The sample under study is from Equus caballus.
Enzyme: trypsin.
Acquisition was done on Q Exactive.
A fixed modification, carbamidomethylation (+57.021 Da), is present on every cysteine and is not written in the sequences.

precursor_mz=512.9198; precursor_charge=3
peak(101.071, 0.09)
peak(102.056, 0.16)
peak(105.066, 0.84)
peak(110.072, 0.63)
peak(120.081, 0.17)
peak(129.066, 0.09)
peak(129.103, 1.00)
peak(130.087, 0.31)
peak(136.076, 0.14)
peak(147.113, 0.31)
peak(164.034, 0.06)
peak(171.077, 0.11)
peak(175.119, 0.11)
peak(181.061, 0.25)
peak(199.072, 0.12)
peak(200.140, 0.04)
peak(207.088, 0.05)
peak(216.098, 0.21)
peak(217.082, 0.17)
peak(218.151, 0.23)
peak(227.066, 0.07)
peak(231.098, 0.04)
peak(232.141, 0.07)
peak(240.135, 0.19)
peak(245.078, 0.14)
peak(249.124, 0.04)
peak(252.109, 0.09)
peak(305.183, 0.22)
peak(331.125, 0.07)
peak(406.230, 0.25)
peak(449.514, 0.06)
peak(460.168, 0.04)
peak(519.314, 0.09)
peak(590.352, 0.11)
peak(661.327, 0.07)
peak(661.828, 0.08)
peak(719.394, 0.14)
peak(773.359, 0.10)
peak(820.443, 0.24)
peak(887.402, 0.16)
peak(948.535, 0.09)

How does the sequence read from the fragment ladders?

The precursor at m/z 512.9198 with charge 3+ has a neutral mass of 1535.738 Da.

y series | from C-terminus | start H2O + H+ (19.018):
y1 147.113: +128.095 = K
y2 218.151: +71.038 = A
y3 305.183: +87.032 = S
y4 406.230: +101.047 = T
y5 519.314: +113.084 = L/I
y6 590.352: +71.038 = A
y7 719.394: +129.042 = E
y8 820.443: +101.049 = T
y9 948.535: +128.092 = K
Subtracting the last y ion from MH+: 588.21 = an unread stretch

b series read N-terminus first; origin at a proton (1.007):
b2 216.098: +215.091 = maybe N + T, or Q + S; order not shown
b3 331.125: +115.027 = D
b4 460.168: +129.043 = E

Joining the ladders at b 460.168 and y 948.535: 129.05 = E

That gives [gap 215.091]DEEKTEALTSAK; these steps do not settle the rest. L stands for leucine or isoleucine, which have the same mass.

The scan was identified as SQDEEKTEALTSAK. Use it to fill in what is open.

Gap 215.091 -> SQ (215.091)
The peptide's calculated mass is 1535.731 Da.

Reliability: near certain
Ion assignments:
101.071 imm(Q)
102.056 imm(E)
129.103 y1-H2O
130.087 y1-NH3
147.113 y1
199.072 b2-NH3
200.140 y2-H2O
216.098 b2
218.151 y2
305.183 y3
331.125 b3
406.230 y4
460.168 b4
519.314 y5
590.352 y6
661.327 y12 2+
661.828 y12 2+ M+1
719.394 y7
820.443 y8
948.535 y9